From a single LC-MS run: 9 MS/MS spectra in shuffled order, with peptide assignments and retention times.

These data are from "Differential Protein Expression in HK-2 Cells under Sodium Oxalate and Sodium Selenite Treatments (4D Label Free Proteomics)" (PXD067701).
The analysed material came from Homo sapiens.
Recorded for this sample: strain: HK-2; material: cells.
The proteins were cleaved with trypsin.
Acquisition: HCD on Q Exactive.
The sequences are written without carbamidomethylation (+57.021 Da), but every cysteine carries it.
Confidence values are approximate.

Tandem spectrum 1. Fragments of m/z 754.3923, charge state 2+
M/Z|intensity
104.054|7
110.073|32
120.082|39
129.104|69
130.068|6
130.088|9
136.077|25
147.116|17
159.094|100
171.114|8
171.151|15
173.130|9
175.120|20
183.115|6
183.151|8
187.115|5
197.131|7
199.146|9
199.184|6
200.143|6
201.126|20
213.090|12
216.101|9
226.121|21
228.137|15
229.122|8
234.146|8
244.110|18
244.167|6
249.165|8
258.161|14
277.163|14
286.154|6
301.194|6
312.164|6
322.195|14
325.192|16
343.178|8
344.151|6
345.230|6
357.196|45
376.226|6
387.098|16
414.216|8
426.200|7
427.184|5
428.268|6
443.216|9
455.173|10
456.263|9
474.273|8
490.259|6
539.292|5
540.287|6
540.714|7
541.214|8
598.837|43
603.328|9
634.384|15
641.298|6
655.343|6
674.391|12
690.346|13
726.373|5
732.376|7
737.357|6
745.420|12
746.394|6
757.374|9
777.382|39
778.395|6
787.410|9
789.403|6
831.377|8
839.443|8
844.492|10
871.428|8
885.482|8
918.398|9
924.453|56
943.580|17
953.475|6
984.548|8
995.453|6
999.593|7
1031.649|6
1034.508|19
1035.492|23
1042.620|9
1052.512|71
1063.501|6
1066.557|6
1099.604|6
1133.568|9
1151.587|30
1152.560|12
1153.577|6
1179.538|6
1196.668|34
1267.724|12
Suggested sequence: LGWVQFSSEEGLR 0.99
Ion assignments:
* 175.12 = y1
* 345.23 = y3
* 474.27 = y4
* 603.33 = y5
* 690.35 = y6
* 777.38 = y7
* 924.45 = y8
* 1052.51 = y9
* 1151.59 = y10
* 171.11 = b2
* 357.20 = b3
* 456.26 = b4
* 1034.51 = b9
* 1035.49 = y9-NH3
* 1133.57 = y10-H2O
* 428.27 = a4
* 343.18 = internal GWV
* 414.22 = internal WVQ
* 120.08 = immonium F
* 159.09 = immonium W
Retention time: 75.8 min

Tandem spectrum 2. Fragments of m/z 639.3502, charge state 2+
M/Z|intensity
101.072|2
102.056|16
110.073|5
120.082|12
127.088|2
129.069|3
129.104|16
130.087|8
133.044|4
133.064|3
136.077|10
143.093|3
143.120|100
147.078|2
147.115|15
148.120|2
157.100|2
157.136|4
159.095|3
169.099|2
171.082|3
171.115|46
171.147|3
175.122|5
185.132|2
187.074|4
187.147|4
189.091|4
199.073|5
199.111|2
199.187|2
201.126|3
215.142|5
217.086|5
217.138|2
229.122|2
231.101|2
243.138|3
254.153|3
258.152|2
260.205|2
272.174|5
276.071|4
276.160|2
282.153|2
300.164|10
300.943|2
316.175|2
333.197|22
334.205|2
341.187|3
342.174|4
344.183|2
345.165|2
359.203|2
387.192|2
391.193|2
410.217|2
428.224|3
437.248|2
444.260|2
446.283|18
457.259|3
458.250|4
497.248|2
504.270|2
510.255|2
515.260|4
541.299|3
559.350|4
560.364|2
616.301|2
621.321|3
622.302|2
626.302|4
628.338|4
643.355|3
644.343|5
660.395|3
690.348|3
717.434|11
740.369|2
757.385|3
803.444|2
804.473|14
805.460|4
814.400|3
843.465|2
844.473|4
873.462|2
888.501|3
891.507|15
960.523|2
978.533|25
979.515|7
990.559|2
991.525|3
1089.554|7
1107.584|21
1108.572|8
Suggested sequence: GIESSSGTILWK 0.99
Ion assignments:
* 147.12 = y1
* 333.20 = y2
* 446.28 = y3
* 717.43 = y6
* 804.47 = y7
* 891.51 = y8
* 978.53 = y9
* 1107.58 = y10
* 171.12 = b2
* 300.16 = b3
* 387.19 = b4
* 129.10 = y1-H2O
* 130.09 = y1-NH3
* 316.18 = y2-NH3
* 437.25 = y8-H2O^2
* 960.52 = y9-H2O
* 282.15 = b3-H2O
* 814.40 = b9-H2O
* 143.12 = a2
* 187.15 = internal TI-CO
* 189.09 = internal ES-CO
* 199.07 = internal ES-H2O
* 215.14 = internal TI
* 217.09 = internal ES
* 243.14 = internal IE
* 102.06 = immonium E
* 159.10 = immonium W
* 148.12 = y1 M+1
Retention time: 45.6 min

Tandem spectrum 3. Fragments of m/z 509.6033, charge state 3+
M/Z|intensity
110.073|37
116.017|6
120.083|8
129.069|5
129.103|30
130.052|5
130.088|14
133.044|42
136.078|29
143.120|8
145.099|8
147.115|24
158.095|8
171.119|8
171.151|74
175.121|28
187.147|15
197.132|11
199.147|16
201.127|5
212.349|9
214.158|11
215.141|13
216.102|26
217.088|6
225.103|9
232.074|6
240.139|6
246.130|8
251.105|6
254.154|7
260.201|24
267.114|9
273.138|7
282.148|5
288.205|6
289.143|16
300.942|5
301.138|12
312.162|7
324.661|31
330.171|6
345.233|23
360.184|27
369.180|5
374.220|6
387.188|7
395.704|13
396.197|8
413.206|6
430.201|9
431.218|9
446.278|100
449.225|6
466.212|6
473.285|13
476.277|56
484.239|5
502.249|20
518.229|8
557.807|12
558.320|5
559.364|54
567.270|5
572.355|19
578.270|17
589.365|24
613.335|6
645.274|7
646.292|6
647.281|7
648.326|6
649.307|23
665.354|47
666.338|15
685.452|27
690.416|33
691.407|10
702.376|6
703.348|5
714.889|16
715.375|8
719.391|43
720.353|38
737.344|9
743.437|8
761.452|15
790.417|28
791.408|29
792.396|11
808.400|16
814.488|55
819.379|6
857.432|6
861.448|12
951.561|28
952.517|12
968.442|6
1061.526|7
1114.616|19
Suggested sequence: QISHEAAACITGLR 0.99
Ion assignments:
* 175.12 = y1
* 288.21 = y2
* 345.23 = y3
* 446.28 = y4
* 559.36 = y5
* 719.39 = y6
* 790.42 = y7
* 861.45 = y8
* 1061.53 = y10
* 737.34 = b7
* 369.18 = b7^2
* 808.40 = b8
* 968.44 = b9
* 158.10 = y1-NH3
* 702.38 = y6-NH3
* 312.16 = b3-NH3
* 449.23 = b4-NH3
* 578.27 = b5-NH3
* 289.14 = b5-H2O^2
* 648.33 = b6-H2O
* 649.31 = b6-NH3
* 324.66 = b6-H2O^2
* 360.18 = b7-H2O^2
* 395.70 = b8-H2O^2
* 396.20 = b8-NH3^2
* 214.16 = a2
* 110.07 = immonium H
* 133.04 = immonium C(cam)
Retention time: 21.5 min

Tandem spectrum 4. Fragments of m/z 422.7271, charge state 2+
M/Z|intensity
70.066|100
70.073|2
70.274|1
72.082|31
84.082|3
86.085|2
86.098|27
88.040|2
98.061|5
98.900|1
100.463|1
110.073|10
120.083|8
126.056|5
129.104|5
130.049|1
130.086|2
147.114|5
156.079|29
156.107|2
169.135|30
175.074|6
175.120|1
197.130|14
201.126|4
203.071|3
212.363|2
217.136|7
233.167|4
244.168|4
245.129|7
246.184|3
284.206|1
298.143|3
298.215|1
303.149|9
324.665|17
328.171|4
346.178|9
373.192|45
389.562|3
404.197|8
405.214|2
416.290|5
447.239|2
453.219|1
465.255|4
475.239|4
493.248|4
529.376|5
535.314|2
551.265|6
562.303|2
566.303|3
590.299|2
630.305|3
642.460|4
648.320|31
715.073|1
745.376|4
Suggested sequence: VPPFTFH 0.99
Ion assignments:
* 156.08 = y1
* 303.15 = y2
* 404.20 = y3
* 551.27 = y4
* 648.32 = y5
* 324.67 = y5^2
* 745.38 = y6
* 373.19 = y6^2
* 197.13 = b2
* 630.31 = y5-H2O
* 169.14 = a2
* 217.14 = internal PF-CO
* 245.13 = internal PF
* 328.17 = internal PFT-H2O
* 346.18 = internal PFT
* 493.25 = internal PFTF
* 70.07 = immonium P
* 72.08 = immonium V
* 110.07 = immonium H
* 120.08 = immonium F
Retention time: 49.7 min

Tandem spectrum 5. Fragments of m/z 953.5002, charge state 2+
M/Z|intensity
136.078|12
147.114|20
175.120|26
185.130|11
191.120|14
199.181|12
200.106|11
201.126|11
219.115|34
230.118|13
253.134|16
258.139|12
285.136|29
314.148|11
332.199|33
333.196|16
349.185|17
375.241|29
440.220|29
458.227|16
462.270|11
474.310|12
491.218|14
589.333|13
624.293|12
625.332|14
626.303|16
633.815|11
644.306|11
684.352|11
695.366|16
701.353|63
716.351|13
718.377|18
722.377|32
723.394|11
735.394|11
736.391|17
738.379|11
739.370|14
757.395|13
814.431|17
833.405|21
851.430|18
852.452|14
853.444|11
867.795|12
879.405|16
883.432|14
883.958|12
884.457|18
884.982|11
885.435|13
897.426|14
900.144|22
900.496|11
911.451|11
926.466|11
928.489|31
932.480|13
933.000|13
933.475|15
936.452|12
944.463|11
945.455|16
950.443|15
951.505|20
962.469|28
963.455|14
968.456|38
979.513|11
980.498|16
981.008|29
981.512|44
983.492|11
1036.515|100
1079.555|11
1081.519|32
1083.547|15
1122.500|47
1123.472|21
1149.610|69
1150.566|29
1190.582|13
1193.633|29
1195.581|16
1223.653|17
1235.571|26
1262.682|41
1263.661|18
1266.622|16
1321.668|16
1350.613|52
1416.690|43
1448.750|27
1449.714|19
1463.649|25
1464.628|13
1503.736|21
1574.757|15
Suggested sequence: SVAEAWLLGQEPYLSSR 0.99
Ion assignments:
* 175.12 = y1
* 349.19 = y3
* 462.27 = y4
* 625.33 = y5
* 722.38 = y6
* 851.43 = y7
* 1036.52 = y9
* 1149.61 = y10
* 1262.68 = y11
* 1448.75 = y12
* 458.23 = b5
* 644.31 = b6
* 757.40 = b7
* 833.41 = y7-H2O
* 962.47 = y8-NH3
* 440.22 = b5-H2O
* 626.30 = b6-H2O
* 739.37 = b7-H2O
* 852.45 = b8-H2O
* 1263.66 = b12-H2O
* 136.08 = immonium Y
Retention time: 100.1 min

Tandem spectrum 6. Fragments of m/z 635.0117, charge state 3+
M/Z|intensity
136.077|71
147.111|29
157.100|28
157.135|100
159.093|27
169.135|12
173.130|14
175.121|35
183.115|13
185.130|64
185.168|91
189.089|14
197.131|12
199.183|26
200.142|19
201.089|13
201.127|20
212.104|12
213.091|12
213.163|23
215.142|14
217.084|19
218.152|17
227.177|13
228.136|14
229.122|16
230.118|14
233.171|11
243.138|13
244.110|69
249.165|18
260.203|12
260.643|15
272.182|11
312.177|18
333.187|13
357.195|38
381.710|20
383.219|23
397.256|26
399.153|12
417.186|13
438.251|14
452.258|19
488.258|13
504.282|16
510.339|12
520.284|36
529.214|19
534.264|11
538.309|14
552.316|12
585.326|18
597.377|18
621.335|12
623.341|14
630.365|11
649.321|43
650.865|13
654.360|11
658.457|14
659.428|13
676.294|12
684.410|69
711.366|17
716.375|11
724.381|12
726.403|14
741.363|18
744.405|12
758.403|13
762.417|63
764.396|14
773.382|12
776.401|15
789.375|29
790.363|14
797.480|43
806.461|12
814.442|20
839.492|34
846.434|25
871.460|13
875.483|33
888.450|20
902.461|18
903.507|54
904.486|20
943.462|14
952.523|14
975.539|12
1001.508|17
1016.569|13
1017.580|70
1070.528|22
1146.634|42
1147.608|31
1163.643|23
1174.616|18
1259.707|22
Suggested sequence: VGATEWLEGYLSSLHLK 0.99
Ion assignments:
* 147.11 = y1
* 260.20 = y2
* 397.26 = y3
* 510.34 = y4
* 597.38 = y5
* 684.41 = y6
* 797.48 = y7
* 1017.58 = y9
* 1146.63 = y10
* 1259.71 = y11
* 630.37 = y11^2
* 902.46 = y16^2
* 157.10 = b2
* 228.14 = b3
* 943.46 = b9
* 200.14 = a3
* 136.08 = immonium Y
* 159.09 = immonium W
Retention time: 137.6 min

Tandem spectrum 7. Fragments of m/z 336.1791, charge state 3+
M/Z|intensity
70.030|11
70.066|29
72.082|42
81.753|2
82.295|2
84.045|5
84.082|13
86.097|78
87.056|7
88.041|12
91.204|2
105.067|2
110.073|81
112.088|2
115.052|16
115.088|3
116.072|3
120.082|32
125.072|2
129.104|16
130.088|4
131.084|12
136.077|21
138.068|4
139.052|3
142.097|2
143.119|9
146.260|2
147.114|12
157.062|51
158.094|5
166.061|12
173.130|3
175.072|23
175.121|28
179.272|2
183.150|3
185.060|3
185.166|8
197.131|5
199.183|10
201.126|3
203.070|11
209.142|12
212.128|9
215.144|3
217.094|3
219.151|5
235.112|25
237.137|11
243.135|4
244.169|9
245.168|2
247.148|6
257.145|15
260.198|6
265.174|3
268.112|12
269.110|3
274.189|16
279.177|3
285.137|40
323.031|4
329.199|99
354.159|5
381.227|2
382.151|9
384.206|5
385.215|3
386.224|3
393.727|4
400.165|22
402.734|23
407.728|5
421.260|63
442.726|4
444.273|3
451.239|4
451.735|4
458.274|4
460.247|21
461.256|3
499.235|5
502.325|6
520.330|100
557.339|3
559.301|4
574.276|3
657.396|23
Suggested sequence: SDFHVFVR 0.99
Ion assignments:
* 175.12 = y1
* 274.19 = y2
* 421.26 = y3
* 520.33 = y4
* 657.40 = y5
* 329.20 = y5^2
* 402.73 = y6^2
* 460.25 = y7^2
* 203.07 = b2
* 158.09 = y1-NH3
* 451.24 = y7-H2O^2
* 451.74 = y7-NH3^2
* 185.06 = b2-H2O
* 175.07 = a2
* 209.14 = internal HV-CO
* 219.15 = internal VF-CO
* 237.14 = internal HV
* 247.15 = internal VF
* 257.15 = internal FH-CO
* 285.14 = internal FH
* 384.21 = internal FHV
* 400.17 = internal DFH
* 499.24 = internal DFHV
* 72.08 = immonium V
* 88.04 = immonium D
* 110.07 = immonium H
* 112.09 = immonium R-NH3
* 120.08 = immonium F
Retention time: 27.1 min

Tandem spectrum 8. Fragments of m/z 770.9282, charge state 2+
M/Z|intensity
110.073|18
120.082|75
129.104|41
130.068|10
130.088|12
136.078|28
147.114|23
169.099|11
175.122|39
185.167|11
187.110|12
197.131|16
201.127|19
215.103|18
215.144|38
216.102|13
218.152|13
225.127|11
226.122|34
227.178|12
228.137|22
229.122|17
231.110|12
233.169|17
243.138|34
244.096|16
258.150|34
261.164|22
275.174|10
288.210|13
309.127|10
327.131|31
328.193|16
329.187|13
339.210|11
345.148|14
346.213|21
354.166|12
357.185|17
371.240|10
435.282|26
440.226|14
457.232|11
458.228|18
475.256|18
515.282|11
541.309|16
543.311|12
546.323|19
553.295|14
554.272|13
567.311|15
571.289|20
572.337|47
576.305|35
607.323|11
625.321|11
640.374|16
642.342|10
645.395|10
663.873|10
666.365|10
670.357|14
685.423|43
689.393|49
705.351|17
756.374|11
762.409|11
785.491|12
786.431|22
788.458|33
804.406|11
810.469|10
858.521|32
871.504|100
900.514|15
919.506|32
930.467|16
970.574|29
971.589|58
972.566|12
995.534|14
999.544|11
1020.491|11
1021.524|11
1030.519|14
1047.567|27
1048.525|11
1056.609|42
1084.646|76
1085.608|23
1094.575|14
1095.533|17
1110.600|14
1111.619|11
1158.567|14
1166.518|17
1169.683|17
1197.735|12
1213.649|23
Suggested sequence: VDLENVWLHFIR 0.99
Ion assignments:
* 175.12 = y1
* 288.21 = y2
* 435.28 = y3
* 572.34 = y4
* 685.42 = y5
* 871.50 = y6
* 970.57 = y7
* 1213.65 = y9
* 607.32 = y9^2
* 663.87 = y10^2
* 215.10 = b2
* 328.19 = b3
* 457.23 = b4
* 571.29 = b5
* 670.36 = b6
* 187.11 = a2
* 762.41 = parent-NH3^2
* 110.07 = immonium H
* 120.08 = immonium F
Retention time: 134.8 min

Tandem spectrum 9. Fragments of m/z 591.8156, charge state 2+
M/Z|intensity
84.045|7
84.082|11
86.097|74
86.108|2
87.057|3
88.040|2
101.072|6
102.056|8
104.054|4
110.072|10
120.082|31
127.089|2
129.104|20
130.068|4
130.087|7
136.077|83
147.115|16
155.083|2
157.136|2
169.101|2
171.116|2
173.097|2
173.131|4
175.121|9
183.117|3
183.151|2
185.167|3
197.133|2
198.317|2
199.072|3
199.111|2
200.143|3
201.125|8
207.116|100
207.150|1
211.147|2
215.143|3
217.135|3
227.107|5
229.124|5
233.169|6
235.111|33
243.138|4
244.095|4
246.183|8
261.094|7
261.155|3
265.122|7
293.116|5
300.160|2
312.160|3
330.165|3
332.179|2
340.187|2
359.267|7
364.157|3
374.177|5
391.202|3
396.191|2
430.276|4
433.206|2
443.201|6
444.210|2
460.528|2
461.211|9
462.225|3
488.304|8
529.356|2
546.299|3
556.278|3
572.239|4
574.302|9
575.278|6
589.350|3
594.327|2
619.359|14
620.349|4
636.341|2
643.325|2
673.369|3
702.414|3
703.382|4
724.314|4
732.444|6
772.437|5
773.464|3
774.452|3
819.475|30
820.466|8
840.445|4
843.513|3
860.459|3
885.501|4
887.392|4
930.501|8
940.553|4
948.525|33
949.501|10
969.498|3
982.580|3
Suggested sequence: AYESLMEIVK 0.99
Ion assignments:
* 147.12 = y1
* 246.18 = y2
* 359.27 = y3
* 488.30 = y4
* 619.36 = y5
* 732.44 = y6
* 819.48 = y7
* 948.53 = y8
* 556.28 = y9^2
* 235.11 = b2
* 364.16 = b3
* 129.10 = y1-H2O
* 130.09 = y1-NH3
* 930.50 = y8-H2O
* 207.12 = a2
* 173.13 = internal SL-CO
* 183.12 = internal SL-H2O
* 201.13 = internal SL
* 215.14 = internal EI-CO
* 243.14 = internal EI
* 261.09 = internal ME
* 265.12 = internal YE-CO
* 293.12 = internal YE
* 374.18 = internal LME
* 461.21 = internal ESLM
* 84.05 = immonium E-H2O
* 84.08 = immonium K-NH3
* 86.10 = immonium L/I
* 102.06 = immonium E
* 104.05 = immonium M
* 136.08 = immonium Y
Retention time: 67.6 min